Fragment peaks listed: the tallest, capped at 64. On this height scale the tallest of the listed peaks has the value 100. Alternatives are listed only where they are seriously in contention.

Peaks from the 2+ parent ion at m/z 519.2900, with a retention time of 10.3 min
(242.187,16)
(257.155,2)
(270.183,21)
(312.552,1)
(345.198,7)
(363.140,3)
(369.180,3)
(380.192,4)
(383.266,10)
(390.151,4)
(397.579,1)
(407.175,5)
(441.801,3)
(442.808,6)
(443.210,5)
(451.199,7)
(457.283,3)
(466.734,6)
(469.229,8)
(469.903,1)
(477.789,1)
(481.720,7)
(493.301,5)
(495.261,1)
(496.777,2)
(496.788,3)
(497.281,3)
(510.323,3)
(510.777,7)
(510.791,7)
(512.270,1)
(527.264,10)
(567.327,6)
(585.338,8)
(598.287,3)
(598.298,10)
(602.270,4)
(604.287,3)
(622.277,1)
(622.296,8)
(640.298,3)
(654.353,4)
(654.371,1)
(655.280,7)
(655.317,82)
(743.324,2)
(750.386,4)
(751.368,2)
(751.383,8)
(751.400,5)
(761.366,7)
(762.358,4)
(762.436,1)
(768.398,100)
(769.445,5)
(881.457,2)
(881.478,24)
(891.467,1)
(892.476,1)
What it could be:
- [+57.0215]-VILGAHNEK (prob. 0.70)
Observed mass: 1036.565 Da
Identified fragments: y(4) at 527.264, y(5) at 598.298, y(6) at 655.317, y(7) at 768.398, y(8) at 881.478, b(2) at 270.183, b(3) at 383.266, b(7) at 762.436, b(8) at 891.467, y(7)-18 at 750.386, y(7)-17 at 751.368, a(2) at 242.187, parent-17^2+ at 510.777, b(8) isotope at 892.476

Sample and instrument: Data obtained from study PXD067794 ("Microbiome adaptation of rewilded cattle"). Sample from Bos taurus. Sample conditions: material: feces; setting: rewilded free-ranging herd, forest and coastal foraging; extract: microbial cell protein, in-gel tryptic digest. Enzyme: trypsin. Instrument: timsTOF Pro.